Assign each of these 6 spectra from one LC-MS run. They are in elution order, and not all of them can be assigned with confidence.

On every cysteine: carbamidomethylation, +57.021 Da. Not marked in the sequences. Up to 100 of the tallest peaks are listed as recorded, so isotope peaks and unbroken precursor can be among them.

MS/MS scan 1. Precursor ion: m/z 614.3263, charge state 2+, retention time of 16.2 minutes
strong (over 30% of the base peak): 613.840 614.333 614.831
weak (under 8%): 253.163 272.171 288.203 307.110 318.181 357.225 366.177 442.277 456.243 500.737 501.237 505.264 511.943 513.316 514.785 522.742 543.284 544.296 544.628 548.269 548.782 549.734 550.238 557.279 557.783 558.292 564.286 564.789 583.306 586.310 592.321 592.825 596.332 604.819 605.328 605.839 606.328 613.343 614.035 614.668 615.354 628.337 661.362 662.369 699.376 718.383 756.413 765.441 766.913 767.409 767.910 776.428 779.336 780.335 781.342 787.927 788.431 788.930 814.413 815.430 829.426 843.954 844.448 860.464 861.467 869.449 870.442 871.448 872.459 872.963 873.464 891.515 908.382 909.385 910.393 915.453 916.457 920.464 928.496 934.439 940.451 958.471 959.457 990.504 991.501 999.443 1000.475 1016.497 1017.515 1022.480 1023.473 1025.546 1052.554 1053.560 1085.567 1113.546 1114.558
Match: LPTTDADAPAVR selected as M+1, 0.99
Modifications: none; Theoretical neutral mass: 1225.6303 Da; Organism: Myxococcus xanthus; Order taken from the database: P9-R12
Fragment annotation: 442.277 = y4; 513.316 = y5; 548.269 = y11-H2O^2; 557.279 = y11^2; 557.783 = y11^2 13C; 604.819 = parent-H2O^2; 628.337 = y6; 699.376 = y7; 814.413 = y8; 915.453 = y9; 916.457 = y9 13C; 1016.497 = y10; 1113.546 = y11; 1114.558 = y11 13C

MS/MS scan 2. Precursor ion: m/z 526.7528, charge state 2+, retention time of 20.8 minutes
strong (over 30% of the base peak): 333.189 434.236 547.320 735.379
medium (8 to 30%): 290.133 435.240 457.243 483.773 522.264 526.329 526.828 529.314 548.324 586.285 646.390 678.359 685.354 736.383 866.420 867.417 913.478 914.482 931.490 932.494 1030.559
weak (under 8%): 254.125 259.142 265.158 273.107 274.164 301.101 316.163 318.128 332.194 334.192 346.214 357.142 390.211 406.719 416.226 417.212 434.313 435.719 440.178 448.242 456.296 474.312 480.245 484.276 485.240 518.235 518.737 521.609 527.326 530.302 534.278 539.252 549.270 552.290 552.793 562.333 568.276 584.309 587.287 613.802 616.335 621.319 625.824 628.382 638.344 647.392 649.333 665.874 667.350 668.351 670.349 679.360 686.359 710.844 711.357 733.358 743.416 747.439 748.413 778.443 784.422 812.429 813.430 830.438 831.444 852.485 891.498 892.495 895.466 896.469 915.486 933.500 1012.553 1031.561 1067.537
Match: WMGGVYSRP, 0.99
Modifications: none; Theoretical neutral mass: 1051.4909 Da; Organism: Myxococcus xanthus; Termini: one end was not made by the enzyme; Order taken from the database: G4-V5, Y6-P9
Fragment annotation: 290.133 = a2; 318.128 = b2; 357.142 = b3-H2O; 518.235 = parent-NH3^2; 518.737 = parent-NH3^2 13C; 522.264 = y4; 678.359 = y6; 679.360 = y6 13C; 735.379 = y7; 736.383 = y7 13C; 866.420 = y8; 867.417 = y8 13C

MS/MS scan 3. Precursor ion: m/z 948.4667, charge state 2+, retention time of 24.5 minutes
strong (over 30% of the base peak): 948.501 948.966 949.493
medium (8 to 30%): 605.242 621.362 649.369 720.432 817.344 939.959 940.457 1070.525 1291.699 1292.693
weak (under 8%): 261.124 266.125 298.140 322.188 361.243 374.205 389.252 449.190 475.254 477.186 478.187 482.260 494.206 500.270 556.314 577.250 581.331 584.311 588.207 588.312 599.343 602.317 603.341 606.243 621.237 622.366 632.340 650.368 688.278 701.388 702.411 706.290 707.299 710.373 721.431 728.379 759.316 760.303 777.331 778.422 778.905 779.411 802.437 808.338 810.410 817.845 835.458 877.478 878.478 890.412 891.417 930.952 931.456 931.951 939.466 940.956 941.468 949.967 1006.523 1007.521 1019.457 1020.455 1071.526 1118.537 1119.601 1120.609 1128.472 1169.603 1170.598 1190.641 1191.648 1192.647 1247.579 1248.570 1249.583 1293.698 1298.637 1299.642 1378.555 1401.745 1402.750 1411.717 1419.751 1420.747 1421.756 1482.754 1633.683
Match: AN[Ammonia-loss]GNHQTALEVEPYTIR, 0.35; else ANGN[Ammonia-loss]HQTALEVEPYTIR, 0.35; else something else, 0.30
Too few site-determining ions to place the modification firmly.
Fragment annotation, taking the likeliest candidate: 261.124 = int(PY); 266.125 = int(HQ); 389.252 = y3; 449.190 = a5; 475.254 = int(PYTI); 477.186 = b5; 478.187 = b5 13C; 577.250 = a6; 588.207 = b6-NH3; 605.242 = b6; 606.243 = b6 13C; 632.340 = y5-NH3; 649.369 = y5; 650.368 = y5 13C; 688.278 = b7-H2O; 701.388 = y12-H2O^2; 706.290 = b7; 707.299 = b7 13C; 710.373 = y12^2; 759.316 = b8-H2O; 760.303 = b8-NH3; 777.331 = b8; 778.422 = y6; 778.905 = y13^2; 779.411 = y13^2 13C; 877.478 = y7; 878.478 = y7 13C; 890.412 = b9; 891.417 = b9 13C; 939.466 = parent-H2O^2; 939.959 = parent-NH3^2; 940.457 = parent-NH3^2 13C; 940.956 = parent-NH3^2 13C2; 1006.523 = y8; 1007.521 = y8 13C; 1019.457 = b10; 1020.455 = b10 13C; 1118.537 = b11; 1119.601 = y9; 1120.609 = y9 13C; 1190.641 = y10; 1191.648 = y10 13C; 1192.647 = y10 13C2; 1247.579 = b12; 1291.699 = y11; 1292.693 = y11 13C; 1293.698 = y11 13C2; 1401.745 = y12-H2O; 1402.750 = y12-NH3; 1419.751 = y12; 1420.747 = y12 13C; 1421.756 = y12 13C2

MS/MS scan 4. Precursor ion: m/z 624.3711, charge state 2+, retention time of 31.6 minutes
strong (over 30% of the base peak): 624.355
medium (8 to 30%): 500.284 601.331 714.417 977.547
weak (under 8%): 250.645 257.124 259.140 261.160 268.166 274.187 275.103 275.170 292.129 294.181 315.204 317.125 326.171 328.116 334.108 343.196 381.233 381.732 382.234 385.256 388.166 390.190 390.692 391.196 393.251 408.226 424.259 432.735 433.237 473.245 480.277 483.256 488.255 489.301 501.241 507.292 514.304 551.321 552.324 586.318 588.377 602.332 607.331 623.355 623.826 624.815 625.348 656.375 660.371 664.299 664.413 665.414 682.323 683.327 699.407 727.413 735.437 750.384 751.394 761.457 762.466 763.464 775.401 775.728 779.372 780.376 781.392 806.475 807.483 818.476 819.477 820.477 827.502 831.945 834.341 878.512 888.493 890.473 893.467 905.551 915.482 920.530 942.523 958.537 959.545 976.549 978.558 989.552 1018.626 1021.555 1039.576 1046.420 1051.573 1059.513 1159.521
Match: GTALVAFVTLKQ, 0.90
Modifications: none; Theoretical neutral mass: 1246.7285 Da; Organism: Myxococcus xanthus; Termini: one end was not made by the enzyme; Order taken from the database: G1-A3, T9-L10, K11-Q12
Fragment annotation: 275.170 = y2; 315.204 = a4; 343.196 = b4; 489.301 = y4; 660.371 = b7; 735.437 = y6; 806.475 = y7; 807.483 = y7 13C; 905.551 = y8; 1018.626 = y9

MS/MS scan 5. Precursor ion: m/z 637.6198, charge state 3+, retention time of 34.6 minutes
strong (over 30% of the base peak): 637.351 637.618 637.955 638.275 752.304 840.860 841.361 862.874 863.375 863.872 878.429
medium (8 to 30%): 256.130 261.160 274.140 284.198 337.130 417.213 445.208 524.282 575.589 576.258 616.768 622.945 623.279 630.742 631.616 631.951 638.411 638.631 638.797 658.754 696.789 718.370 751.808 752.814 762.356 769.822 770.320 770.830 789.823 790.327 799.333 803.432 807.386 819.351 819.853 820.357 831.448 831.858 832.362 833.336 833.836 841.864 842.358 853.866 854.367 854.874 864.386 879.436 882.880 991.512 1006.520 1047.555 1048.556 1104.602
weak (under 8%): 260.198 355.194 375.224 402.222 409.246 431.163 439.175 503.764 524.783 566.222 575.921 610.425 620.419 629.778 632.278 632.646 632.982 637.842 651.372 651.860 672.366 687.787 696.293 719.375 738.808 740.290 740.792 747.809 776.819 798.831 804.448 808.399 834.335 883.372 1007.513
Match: SVSVFDMTPEELEYVK + a potassium ion in place of a proton (+37.956 Da) (site open), 0.90
Organism: Myxococcus xanthus
Fragment annotation: 256.130 = b3-H2O; 274.140 = b3; 355.194 = b4-H2O; 409.246 = y3; 503.764 = y8^2; 575.589 = y14^3; 575.921 = y14^3 13C; 576.258 = y14^3 13C2; 631.616 = parent-H2O^3; 631.951 = parent-H2O^3 13C; 637.618 = parent^3; 637.955 = parent^3 13C; 651.372 = y5; 687.787 = y11-NH3^2; 696.293 = y11^2; 696.789 = y11^2 13C; 769.822 = y12^2; 770.320 = y12^2 13C; 819.351 = y13^2; 819.853 = y13^2 13C; 820.357 = y13^2 13C2; 853.866 = y14-H2O^2; 854.367 = y14-NH3^2; 854.874 = y14-NH3^2 13C; 862.874 = y14^2; 863.375 = y14^2 13C; 863.872 = y14^2 13C2; 1006.520 = y8

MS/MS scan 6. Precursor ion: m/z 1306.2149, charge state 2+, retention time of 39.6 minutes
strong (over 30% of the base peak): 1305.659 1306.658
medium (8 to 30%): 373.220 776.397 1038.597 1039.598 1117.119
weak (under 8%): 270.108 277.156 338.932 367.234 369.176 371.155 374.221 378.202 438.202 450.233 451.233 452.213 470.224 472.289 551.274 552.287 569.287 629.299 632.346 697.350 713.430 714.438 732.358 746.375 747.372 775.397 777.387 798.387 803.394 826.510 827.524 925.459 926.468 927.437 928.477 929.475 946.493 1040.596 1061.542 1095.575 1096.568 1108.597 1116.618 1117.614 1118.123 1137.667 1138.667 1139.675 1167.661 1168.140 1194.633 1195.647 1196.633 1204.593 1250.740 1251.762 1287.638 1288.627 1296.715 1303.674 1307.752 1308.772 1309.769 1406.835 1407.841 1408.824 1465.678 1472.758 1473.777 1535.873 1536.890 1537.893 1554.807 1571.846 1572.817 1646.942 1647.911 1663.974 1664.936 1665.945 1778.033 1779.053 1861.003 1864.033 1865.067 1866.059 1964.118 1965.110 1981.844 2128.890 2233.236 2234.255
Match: YLTPGDVSIQ[Deamidated]EVGIVPDIQLVPTR selected as M+1, 0.85; else something else, 0.15
Modifications: deamidation on Q10; Theoretical neutral mass: 2609.3952 Da; Organism: Myxococcus xanthus; Order taken from the database: Y1-L2, P4-D6, V12-G13, P16-D17, Q19-L20, P22-R24
Fragment annotation: 270.108 = int(PGD); 277.156 = b2; 367.234 = int(GIVP); 369.176 = int(PGDV); 371.155 = int(TPGD); 373.220 = y3; 374.221 = y3 13C; 378.202 = b3; 472.289 = y4; 629.299 = b6-H2O; 713.430 = y6; 714.438 = y6 13C; 746.375 = b7; 747.372 = b7 13C; 826.510 = y7; 928.477 = b9-H2O; 929.475 = b9-H2O 13C; 946.493 = b9; 1038.597 = y9; 1039.598 = y9 13C; 1040.596 = y9 13C2; 1108.597 = y21-NH3^2; 1117.119 = y21^2; 1117.614 = y21^2 13C; 1118.123 = y21^2 13C2; 1137.667 = y10; 1138.667 = y10 13C; 1139.675 = y10 13C2; 1204.593 = b11; 1250.740 = y11; 1296.715 = parent-H2O^2; 1406.835 = y13; 1407.841 = y13 13C; 1473.777 = b14; 1535.873 = y14; 1554.807 = b15-H2O; 1572.817 = b15; 1646.942 = y15-H2O; 1647.911 = y15-NH3; 1664.936 = y15; 1665.945 = y15 13C; 1778.033 = y16; 1865.067 = y17; 1866.059 = y17 13C; 1964.118 = y18; 1965.110 = y18 13C; 2233.236 = y21; 2234.255 = y21 13C

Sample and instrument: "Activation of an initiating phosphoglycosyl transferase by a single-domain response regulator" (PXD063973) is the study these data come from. Sample from Myxococcus xanthus DK 1622. Recorded for this sample: strain: DK1622 background; material: cells. Enzyme: trypsin. Instrument and fragmentation method: Orbitrap Exploris 480, HCD.